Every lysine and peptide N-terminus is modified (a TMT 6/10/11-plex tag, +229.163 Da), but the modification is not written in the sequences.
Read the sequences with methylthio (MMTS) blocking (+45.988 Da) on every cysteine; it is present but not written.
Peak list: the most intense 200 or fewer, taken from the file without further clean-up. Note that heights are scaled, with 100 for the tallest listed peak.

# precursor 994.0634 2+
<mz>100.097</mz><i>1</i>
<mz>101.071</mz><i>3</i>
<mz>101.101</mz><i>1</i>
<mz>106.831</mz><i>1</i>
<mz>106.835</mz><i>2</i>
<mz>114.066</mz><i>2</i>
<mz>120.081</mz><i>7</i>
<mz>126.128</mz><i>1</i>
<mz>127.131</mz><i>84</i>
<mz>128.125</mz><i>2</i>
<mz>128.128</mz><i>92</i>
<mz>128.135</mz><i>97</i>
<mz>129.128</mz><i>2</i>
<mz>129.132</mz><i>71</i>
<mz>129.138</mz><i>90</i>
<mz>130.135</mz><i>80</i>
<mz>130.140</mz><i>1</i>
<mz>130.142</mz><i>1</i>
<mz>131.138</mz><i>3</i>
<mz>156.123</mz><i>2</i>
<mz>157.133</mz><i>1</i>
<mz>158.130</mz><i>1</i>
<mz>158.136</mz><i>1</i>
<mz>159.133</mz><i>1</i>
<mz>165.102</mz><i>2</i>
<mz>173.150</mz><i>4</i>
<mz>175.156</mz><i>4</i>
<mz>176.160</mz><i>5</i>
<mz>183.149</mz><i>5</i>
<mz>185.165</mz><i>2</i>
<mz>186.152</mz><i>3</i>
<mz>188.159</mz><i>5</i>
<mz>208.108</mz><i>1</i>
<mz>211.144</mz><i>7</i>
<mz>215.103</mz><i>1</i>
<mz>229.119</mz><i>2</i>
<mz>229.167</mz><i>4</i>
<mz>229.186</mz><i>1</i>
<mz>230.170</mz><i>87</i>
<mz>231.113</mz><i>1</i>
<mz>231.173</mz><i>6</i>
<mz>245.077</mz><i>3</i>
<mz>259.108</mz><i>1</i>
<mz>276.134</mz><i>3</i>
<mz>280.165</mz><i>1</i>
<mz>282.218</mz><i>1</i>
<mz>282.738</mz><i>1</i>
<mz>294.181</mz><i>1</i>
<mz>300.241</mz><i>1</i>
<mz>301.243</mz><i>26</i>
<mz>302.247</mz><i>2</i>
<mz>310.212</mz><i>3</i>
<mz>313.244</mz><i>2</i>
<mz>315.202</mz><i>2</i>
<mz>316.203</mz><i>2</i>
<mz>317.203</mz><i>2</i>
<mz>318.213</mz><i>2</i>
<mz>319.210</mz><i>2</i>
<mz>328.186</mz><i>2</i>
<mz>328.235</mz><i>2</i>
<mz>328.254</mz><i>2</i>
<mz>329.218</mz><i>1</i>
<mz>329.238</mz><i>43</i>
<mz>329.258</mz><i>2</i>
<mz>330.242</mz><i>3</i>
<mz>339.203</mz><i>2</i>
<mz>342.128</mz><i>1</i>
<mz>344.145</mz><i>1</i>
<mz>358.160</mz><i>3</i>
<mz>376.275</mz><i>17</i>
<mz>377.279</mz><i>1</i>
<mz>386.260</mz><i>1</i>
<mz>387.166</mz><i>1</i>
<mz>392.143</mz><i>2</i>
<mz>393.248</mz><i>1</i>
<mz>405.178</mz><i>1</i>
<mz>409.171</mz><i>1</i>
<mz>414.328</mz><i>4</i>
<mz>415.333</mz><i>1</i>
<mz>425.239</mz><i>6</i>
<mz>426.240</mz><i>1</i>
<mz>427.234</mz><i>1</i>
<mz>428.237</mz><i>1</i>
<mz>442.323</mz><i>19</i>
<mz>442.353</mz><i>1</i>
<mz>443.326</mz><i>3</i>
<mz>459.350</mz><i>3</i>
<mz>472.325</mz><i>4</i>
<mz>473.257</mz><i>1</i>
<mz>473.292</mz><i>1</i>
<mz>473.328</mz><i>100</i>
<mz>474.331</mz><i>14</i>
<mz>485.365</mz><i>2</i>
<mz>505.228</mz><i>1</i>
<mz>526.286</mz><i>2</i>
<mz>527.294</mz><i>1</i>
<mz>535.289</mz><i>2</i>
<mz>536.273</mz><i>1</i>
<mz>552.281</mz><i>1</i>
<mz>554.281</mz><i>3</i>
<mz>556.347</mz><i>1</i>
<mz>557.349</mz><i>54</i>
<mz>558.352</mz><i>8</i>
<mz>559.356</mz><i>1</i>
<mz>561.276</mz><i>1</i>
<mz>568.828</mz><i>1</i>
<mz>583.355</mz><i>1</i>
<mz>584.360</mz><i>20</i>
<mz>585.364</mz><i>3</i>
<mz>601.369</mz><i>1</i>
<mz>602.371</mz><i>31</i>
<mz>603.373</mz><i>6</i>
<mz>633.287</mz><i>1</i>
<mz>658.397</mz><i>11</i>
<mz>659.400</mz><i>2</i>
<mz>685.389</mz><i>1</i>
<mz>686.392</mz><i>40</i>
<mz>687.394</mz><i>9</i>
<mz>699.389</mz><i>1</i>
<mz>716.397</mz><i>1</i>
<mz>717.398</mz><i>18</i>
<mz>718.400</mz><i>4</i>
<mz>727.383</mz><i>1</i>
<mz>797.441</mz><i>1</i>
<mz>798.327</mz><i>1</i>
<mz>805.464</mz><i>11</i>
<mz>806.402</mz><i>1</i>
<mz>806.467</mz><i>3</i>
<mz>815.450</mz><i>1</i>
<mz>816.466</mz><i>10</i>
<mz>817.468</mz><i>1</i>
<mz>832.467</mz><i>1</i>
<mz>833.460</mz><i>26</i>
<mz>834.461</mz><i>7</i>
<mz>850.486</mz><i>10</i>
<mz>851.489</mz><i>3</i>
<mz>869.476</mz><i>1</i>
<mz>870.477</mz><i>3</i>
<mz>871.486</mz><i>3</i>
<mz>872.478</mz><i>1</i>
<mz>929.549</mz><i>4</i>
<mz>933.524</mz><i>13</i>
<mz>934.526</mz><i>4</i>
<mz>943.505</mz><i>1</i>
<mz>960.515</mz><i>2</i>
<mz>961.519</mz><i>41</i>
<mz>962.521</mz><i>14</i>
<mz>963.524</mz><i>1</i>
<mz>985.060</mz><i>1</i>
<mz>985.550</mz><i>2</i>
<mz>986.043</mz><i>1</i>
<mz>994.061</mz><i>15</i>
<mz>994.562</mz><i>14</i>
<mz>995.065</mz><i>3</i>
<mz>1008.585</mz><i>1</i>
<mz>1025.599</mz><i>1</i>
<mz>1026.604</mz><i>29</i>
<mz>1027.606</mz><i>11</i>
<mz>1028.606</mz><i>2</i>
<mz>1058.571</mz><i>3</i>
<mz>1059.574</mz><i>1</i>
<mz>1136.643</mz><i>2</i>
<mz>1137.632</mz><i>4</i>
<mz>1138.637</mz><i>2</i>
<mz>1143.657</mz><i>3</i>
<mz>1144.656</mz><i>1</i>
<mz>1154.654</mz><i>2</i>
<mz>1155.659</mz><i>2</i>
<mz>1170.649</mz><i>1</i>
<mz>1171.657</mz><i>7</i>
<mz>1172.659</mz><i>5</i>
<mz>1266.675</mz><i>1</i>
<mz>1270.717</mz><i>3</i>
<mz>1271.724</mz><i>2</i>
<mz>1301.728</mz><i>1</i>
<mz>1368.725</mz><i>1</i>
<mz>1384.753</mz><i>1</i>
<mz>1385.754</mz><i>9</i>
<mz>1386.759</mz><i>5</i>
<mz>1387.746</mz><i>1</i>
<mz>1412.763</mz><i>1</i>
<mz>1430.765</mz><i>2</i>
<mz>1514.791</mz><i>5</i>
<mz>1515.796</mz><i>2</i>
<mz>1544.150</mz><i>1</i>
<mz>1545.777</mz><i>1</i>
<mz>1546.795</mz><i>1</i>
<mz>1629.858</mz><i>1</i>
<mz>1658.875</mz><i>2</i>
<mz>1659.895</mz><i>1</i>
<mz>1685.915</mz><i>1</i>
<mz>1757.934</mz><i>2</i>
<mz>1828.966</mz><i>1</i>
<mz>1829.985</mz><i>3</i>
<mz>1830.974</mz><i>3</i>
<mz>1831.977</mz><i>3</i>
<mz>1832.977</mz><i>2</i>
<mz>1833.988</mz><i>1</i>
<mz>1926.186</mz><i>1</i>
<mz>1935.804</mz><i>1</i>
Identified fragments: y1 +K 376.28 | y2 +P 473.33 | y3 +E 602.37 | y4 +D 717.40 | y5 +V 816.47 | y6 +L 929.55 | y7 +P 1026.60 | y8 +Q 1154.65 | y9 +F 1301.73 | y10 +E 1430.77 | y12 +LD 1658.88 | b1 +V 329.24 | b2 +L 442.32 | b3 +D 557.35 | b4 +E 686.39 | b5 +F 833.46 | b6 +Q 961.52 | b7 +P 1058.57 | b8 +L 1171.66 | b9 +V 1270.72 | b10 +D 1385.75 | b11 +E 1514.79 | y3-H2O 584.36 | y4-H2O 699.39 | y7-H2O 1008.59 | y8-H2O 1136.64 | y8-NH3 1137.63 | y8-H2O^2 568.83 | y10-H2O 1412.76 | b5-H2O 815.45 | b6-H2O 943.51 | b10-NH3 1368.73 | a1 301.24 | a2 414.33 | a4 658.40 | a5 805.46 | a6 933.52 | a8 1143.66 | precursor-H2O^2 985.06 | precursor-NH3^2 985.55 | precursor^2 994.06 | int. PL-CO 183.15 | int. PL 211.14 | int. VD 215.10 | int. LD 229.12 | int. DE 245.08 | int. FQ 276.13 | int. PLV 310.21 | int. LVD 328.19 | int. QPL 339.20 | int. DEP 342.13 | int. VDE 344.15 | int. LDE 358.16 | int. EFQ-H2O 387.17 | int. DEF 392.14 | int. EFQ 405.18 | int. PLVD 425.24 | int. LDEF 505.23 | int. PLVDE 554.28 | immonium Q 101.07 | immonium F 120.08 | intact tag 230.17 | tag reporter 126.13 | tag reporter 127.13 | tag reporter 128.13 | tag reporter 128.13 | tag reporter 128.14 | tag reporter 129.13 | tag reporter 129.13 | tag reporter 129.14 | tag reporter 130.14 | tag reporter 130.14 | tag reporter 130.14 | tag reporter 131.14 | intact tag+i 231.17 | a1+i 302.25 | b1+i 330.24 | y1+i 377.28 | a2+i 415.33 | int. PLVD+i 426.24 | b2+i 443.33 | y2+i 474.33 | b3+i 558.35 | b3+2i 559.36 | y3-H2O+i 585.36 | y3+i 603.37 | a4+i 659.40 | b4+i 687.39 | y4+i 718.40 | a5+i 806.47 | y5+i 817.47 | b5+i 834.46 | a6+i 934.53 | b6+i 962.52 | b6+2i 963.52 | precursor-NH3^2+i 986.04 | precursor^2+i 994.56 | precursor^2+2i 995.07 | y7+i 1027.61 | y7+2i 1028.61 | b7+i 1059.57 | y8-NH3+i 1138.64 | a8+i 1144.66 | y8+i 1155.66 | b8+i 1172.66 | b9+i 1271.72 | b10+i 1386.76 | b11+i 1515.80
Likeliest peptide: VLDEFQPLVDEPK (confidence 99%)
PTMs: only the fixed ones | Mass error: +2.2 ppm | Intensity explained: 90% | Bond coverage: 12 of 12 | Protein match: Albumin (ALB, P49065) | Position in protein: 397-409 | Stretches of unproven order: none

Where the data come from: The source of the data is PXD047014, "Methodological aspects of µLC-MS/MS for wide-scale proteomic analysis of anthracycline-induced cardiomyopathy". The biological material was derived from Oryctolagus cuniculus. The sample: strain: New Zealand White; material: left ventricular myocardium; tmt channels: daunorubicin-treated and saline control, 3 animals each. The digesting enzyme was trypsin. Acquired on Q Exactive with HCD.